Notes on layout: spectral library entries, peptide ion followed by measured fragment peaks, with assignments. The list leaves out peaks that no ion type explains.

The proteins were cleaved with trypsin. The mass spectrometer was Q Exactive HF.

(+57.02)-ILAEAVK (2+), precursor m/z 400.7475
157.133 (34) <internal-LA-CO>
171.112 (71) <b_1>
173.092 (3) <internal-AE-CO>
185.128 (37) <internal-LA>
201.086 (28) <internal-AE>
228.171 (4) <y_2-H2O>
246.180 (69) <y_2>
272.123 (56) <internal-AEA>
284.195 (9) <b_2>
300.155 (12) <internal-EAV>
371.191 (19) <internal-AEAV>
385.208 (39) <internal-LAEA>
428.247 (5) <y_4-H2O>
446.260 (46) <y_4>
484.272 (4) <b_4>
517.298 (100) <y_5>
555.307 (4) <b_5>
630.382 (94) <y_6>
Conf.: good
Could also be: VIAAAEVK [speculative]

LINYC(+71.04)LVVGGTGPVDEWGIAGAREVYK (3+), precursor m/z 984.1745
199.180 (94) <a_2>
213.159 (10) <internal-LV>
227.175 (60) <b_2>
228.133 (25) <internal-IN>
250.118 (40) <internal-NY-CO>
260.142 (11) <internal-C(+71.04)L-CO>
278.112 (27) <internal-NY>
288.137 (30) <internal-C(+71.04)L>
310.173 (38) <y_2>
312.154 (9) <internal-PVD>
341.217 (100) <b_3>
387.203 (51) <internal-C(+71.04)LV>
409.239 (9) <y_3>
452.158 (32) <internal-NYC(+71.04)>
476.284 (32) <a_4>
504.282 (10) <b_4>
565.238 (22) <internal-INYC(+71.04)>
694.384 (10) <y_5>
765.407 (23) <y_6>
822.442 (54) <y_7>
845.429 (24) <y_15++>
873.931 (9) <y_16++>
876.464 (11) <y_8-NH3>
890.484 (9) <b_7>
893.476 (62) <y_8>
952.977 (29) <y_18++>
972.488 (9) <y_19-H2O++>
981.482 (81) <y_19++>
1006.547 (9) <y_9>
1022.516 (10) <y_20-NH3++>
1031.030 (68) <y_20++>
1063.589 (72) <y_10>
1080.546 (34) <y_21++>
1081.052 (55) <y_21++ M+1>
1137.096 (11) <y_22++>
1224.136 (21) <y_23++>
1249.666 (50) <y_11>
1362.665 (11) <y_25++>
1378.702 (59) <y_12>
1493.731 (44) <y_13>
1689.839 (24) <y_15>
1690.846 (28) <y_15 M+1>
1746.860 (26) <y_16>
1961.962 (19) <y_19>
Conf.: good